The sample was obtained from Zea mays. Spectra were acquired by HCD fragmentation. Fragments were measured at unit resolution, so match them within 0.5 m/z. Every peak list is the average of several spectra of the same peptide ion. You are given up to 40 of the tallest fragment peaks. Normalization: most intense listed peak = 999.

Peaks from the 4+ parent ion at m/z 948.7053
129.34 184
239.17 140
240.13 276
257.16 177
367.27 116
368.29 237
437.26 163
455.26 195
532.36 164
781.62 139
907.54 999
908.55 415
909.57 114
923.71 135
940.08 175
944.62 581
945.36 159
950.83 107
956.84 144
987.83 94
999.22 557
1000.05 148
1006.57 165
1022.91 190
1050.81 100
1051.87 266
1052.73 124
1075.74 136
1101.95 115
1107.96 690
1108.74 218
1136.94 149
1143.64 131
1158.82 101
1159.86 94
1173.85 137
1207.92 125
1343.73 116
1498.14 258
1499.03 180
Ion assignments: 532.36 is y4, 907.54 is y7 +PYD, 1006.57 is y8 +V, 1143.64 is y9 +H, 1343.73 is y11 +AE, 950.83 is y16++, 1050.81 is y18++ +TV, 1498.14 is y26++, 999.22 is y26+++, 1022.91 is y27+++ +A, 1107.96 is y30+++ +PAS, 1136.94 is y31+++ +S, 257.16 is b2 +QQ, 239.17 is b2-H2O, 240.13 is b2-NH3, 367.27 is b3-H2O, 368.29 is b3-NH3, 455.26 is b4-NH3, 987.83 is b19-H2O++, 944.62 is precursor-H2O++++, 908.55 is y7 isotope
Shortlist:
#1 QQQSPASAPTESTHELTVVETNIAEHVPYDEQQK (fairly high, 90%)
Mods: none; Theoretical neutral mass: 3790.7922 Da; Backbone bonds with an ion: 12 of 33; Order not shown by the fragments: P5-S7, P9-L16, T17-V18, V19-I23, A24-E25, P28-D30, E31-K34